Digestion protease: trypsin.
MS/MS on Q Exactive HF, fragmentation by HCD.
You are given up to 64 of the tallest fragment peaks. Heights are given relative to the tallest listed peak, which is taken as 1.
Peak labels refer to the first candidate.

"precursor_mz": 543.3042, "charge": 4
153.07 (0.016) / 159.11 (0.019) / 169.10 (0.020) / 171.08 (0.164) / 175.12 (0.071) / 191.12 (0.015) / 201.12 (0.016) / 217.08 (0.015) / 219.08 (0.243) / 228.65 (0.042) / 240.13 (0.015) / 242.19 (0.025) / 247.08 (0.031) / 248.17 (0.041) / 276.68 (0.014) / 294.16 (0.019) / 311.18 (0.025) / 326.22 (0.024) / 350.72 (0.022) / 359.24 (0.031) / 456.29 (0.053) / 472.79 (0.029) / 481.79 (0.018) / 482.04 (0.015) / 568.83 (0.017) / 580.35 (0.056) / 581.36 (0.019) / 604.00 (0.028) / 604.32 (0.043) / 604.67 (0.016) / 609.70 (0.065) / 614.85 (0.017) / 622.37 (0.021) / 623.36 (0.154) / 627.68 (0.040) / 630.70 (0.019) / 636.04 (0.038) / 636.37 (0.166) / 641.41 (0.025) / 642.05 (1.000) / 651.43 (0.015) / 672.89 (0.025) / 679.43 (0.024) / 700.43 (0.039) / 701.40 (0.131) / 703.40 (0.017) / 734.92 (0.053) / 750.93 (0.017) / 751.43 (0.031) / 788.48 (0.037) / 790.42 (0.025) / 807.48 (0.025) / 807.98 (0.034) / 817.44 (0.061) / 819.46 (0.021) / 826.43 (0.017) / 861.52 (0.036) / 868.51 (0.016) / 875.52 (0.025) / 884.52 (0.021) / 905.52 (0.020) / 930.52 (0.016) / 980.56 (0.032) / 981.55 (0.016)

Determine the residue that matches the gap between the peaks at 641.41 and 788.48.
A gap of 147.07 fits phenylalanine (F), residue mass 147.07.

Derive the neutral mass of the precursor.
Taking the proton mass 1.00728 off the m/z and then multiplying by 4 gives 2169.188 Da.

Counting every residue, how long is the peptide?
20 amino acid residues.

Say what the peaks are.
175.12,y1 +R
359.24,y3 +AL
456.29,y4 +P
228.65,y4^2+
641.41,y6 +GK
788.48,y7 +F
472.79,y8^2+ +R
623.36,y11^2+ +SVD
672.89,y12^2+ +V
701.40,y13^2+ +G
750.93,y14^2+ +V
807.48,y15^2+ +L
609.70,y17^3+ +GR
642.05,y18^3+ +P
481.79,y18^4+
247.08,b2 +DM
826.43,b8
614.85,y11-17^2+
905.52,y17-17^2+
219.08,a2
169.10,internal-PA
311.18,internal-PGR
482.04,y18^4+ M+1
807.98,y15^2+ M+1

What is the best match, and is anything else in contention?
  DMPGRLVGVSVDRFGKPALR (prob. 0.99)